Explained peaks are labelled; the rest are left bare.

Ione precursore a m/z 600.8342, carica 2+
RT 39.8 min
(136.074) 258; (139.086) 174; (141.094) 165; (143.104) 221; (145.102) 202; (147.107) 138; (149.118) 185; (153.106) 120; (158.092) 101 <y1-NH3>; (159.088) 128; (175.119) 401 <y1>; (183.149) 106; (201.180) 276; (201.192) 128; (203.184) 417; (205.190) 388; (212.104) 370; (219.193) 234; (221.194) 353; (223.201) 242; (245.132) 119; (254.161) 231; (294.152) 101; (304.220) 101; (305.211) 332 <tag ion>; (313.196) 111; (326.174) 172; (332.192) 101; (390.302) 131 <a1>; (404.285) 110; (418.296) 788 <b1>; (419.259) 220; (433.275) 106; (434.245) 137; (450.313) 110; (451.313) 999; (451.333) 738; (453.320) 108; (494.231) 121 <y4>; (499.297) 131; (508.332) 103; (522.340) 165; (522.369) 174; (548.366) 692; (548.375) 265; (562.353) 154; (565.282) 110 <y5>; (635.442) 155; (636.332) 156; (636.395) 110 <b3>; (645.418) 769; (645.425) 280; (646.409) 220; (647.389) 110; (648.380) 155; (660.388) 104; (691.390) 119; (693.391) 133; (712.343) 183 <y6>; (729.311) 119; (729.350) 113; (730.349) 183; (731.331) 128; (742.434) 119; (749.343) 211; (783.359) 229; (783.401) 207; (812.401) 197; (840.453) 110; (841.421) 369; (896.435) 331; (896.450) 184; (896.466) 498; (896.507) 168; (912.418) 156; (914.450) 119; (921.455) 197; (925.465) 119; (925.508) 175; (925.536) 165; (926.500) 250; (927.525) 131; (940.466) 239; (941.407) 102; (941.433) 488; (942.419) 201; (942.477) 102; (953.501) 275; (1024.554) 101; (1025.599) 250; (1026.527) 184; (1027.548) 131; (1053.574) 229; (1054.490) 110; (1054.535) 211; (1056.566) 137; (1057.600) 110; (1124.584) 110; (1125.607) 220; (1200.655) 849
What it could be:
* (itraq8)-LAFAFGDR [highly likely, 90%]
PTMs: an iTRAQ 8-plex tag on the N-terminus | Chemical formula: C49[13C]7H85N14[15N]O14 | Error: -5.6 ppm | Share of listed intensity explained: 10% | Protein's organism: Felis catus

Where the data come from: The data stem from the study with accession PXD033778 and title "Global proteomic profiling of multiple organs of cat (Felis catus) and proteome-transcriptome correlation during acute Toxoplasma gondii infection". Sample species: Felis catus. Sample details: time: 7 days post-infection. Digestion of the proteins employed trypsin. MS/MS acquired on TripleTOF 5600.